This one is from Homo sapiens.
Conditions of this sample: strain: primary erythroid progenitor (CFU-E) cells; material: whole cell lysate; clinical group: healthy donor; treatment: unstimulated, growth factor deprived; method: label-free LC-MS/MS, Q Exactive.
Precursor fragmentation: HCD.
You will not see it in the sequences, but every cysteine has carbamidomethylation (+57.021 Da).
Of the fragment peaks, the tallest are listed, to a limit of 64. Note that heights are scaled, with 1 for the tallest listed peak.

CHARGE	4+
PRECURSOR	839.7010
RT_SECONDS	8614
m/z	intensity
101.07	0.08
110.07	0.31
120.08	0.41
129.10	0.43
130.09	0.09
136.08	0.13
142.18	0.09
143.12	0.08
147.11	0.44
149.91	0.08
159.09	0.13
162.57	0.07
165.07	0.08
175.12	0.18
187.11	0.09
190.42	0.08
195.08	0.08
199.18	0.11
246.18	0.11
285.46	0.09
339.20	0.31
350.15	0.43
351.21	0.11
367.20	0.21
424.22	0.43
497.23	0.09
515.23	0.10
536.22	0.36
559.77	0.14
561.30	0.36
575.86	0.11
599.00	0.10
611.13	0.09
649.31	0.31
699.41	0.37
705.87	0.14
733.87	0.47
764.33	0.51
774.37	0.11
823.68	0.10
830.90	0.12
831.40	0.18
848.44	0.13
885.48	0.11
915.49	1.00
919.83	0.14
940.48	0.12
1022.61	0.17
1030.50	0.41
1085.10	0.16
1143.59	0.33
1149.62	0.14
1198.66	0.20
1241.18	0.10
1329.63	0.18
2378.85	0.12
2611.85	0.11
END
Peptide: [Carbamyl]-LPSPRPYVRIDGAVIPDHWLDPSAVWEVK
P(correct): 90%
Lower-ranked matches: n/a
Share of listed intensity explained: 49% | Species: Homo sapiens | Precursor neutral mass: 3354.775 Da
Assigned peaks: 110.07 [imm(H)] | 129.10 [a1] | 130.09 [y1-NH3] | 136.08 [imm(Y)] | 147.11 [y1] | 159.09 [imm(W)] | 246.18 [y2] | 350.15 [int PDH] | 351.21 [int PRP] | 536.22 [int PDHW] | 561.30 [y4] | 649.31 [int PDHWL] | 733.87 [y12++] | 830.90 [y14-H2O++] | 831.40 [y14-NH3++] | 915.49 [y8] | 1030.50 [y9] | 1143.59 [y10]